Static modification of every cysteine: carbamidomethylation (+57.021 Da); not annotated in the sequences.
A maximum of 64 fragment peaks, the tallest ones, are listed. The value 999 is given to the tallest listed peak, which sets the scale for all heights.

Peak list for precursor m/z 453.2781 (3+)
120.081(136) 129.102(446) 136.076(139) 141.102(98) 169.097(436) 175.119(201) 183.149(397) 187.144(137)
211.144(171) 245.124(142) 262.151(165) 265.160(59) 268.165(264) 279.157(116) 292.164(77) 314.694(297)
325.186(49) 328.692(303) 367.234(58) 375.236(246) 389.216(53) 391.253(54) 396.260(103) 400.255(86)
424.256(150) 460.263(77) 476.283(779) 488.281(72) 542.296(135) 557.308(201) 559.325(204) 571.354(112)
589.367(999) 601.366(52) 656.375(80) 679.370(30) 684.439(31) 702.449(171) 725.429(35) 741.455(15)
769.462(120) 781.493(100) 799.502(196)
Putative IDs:
* YKPAVPILTISR (98%)
Elemental formula: C64H108N16O16
Calculated mass: 1356.8129 Da
Error: -0.3 ppm
Share of listed intensity explained: 75%
Backbone bonds with an ion: 9 of 11
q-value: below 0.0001
Source protein: Pyruvate kinase (pyk-1, B7WNA0)
Protein's organism: Caenorhabditis elegans
Measured neutral mass: 1356.812 Da
Order not shown by the fragments: Y1-K2, A4-V5
Fragment annotation:
- 136.076: imm Y
- 141.102: internal PA-CO
- 169.097: internal PA
- 175.119: y1
- 183.149: internal PI-CO
- 211.144: internal PI
- 245.124: y2-NH3
- 262.151: y2
- 268.165: internal PAV
- 292.164: b2
- 328.692: b6^2
- 375.236: y3
- 389.216: b3
- 391.253: y7-H2O^2
- 396.260: internal KPAV
- 400.255: y7^2
- 476.283: y4
- 542.296: b5-NH3
- 559.325: b5
- 571.354: y5-H2O
- 589.367: y5
- 656.375: b6
- 684.439: y6-H2O
- 702.449: y6
- 769.462: b7
- 781.493: y7-H2O
- 799.502: y7

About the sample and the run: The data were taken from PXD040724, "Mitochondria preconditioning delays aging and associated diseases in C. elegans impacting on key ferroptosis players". organism=Caenorhabditis elegans. Sample conditions: material: whole worms; extract: tryptic digest of worm lysate. Proteins were subjected to digestion with trypsin. Instrument | Q Exactive.